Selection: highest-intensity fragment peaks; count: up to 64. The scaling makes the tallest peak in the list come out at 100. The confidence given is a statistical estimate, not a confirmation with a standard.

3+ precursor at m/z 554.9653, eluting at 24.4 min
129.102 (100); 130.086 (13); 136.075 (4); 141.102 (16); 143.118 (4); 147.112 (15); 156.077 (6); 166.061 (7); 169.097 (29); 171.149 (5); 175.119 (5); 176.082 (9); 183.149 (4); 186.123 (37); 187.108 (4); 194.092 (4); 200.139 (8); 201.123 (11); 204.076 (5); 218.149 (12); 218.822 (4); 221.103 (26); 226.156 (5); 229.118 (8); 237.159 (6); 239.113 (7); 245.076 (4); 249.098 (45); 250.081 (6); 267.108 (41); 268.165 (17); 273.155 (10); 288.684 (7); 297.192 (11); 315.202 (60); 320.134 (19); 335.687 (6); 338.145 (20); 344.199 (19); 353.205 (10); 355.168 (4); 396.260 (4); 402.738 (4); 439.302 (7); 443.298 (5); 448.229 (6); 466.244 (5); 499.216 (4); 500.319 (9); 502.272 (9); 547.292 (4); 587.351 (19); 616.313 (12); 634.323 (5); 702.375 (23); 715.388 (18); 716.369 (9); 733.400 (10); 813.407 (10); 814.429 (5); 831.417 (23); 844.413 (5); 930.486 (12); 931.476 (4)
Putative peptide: EHAKPAVVEDSGKPAK
Probability correct: 0.99
Mods: none
Formula: C72H119N21O24
Precursor mass error: +0.2 ppm
Share of listed intensity explained: 78%
Bonds covered: 13 of 15
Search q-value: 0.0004
Neutral mass: 1661.874 Da
Annotation:
129.102 (100) (y1-H2O); 130.086 (13) (y1-NH3); 136.075 (4) (n/a); 141.102 (16) (internal-PA-CO); 143.118 (4) (n/a); 147.112 (15) (y1); 156.077 (6) (n/a); 166.061 (7) (n/a); 169.097 (29) (internal-PA); 171.149 (5) (n/a); 175.119 (5) (n/a); 176.082 (9) (n/a); 183.149 (4) (n/a); 186.123 (37) (internal-GK); 187.108 (4) (n/a); 194.092 (4) (n/a); 200.139 (8) (y2-H2O); 201.123 (11) (y2-NH3); 204.076 (5) (n/a); 218.149 (12) (y2); 218.822 (4) (n/a); 221.103 (26) (n/a); 226.156 (5) (internal-KP); 229.118 (8) (internal-VE); 237.159 (6) (n/a); 239.113 (7) (a2); 245.076 (4) (internal-ED); 249.098 (45) (b2-H2O); 250.081 (6) (n/a); 267.108 (41) (b2); 268.165 (17) (internal-PAV); 273.155 (10) (internal-SGK); 288.684 (7) (n/a); 297.192 (11) (y3-H2O); 315.202 (60) (y3); 320.134 (19) (b3-H2O); 335.687 (6) (n/a); 338.145 (20) (b3); 344.199 (19) (n/a); 353.205 (10) (n/a); 355.168 (4) (n/a); 396.260 (4) (internal-KPAV); 402.738 (4) (n/a); 439.302 (7) (n/a); 443.298 (5) (y4); 448.229 (6) (b4-H2O); 466.244 (5) (b4); 499.216 (4) (n/a); 500.319 (9) (y5); 502.272 (9) (n/a); 547.292 (4) (n/a); 587.351 (19) (y6); 616.313 (12) (b6-H2O); 634.323 (5) (b6); 702.375 (23) (y7); 715.388 (18) (b7-H2O); 716.369 (9) (b7-NH3); 733.400 (10) (b7); 813.407 (10) (y8-H2O); 814.429 (5) (n/a); 831.417 (23) (y8); 844.413 (5) (n/a); 930.486 (12) (y9); 931.476 (4) (n/a)

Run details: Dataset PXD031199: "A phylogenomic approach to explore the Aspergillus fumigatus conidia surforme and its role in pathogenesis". Conditions of this sample: material: conidial surface peptides (trypsin shaving); medium: potato dextrose agar. The enzyme used for digestion was trypsin. Spectra from Q Exactive HF.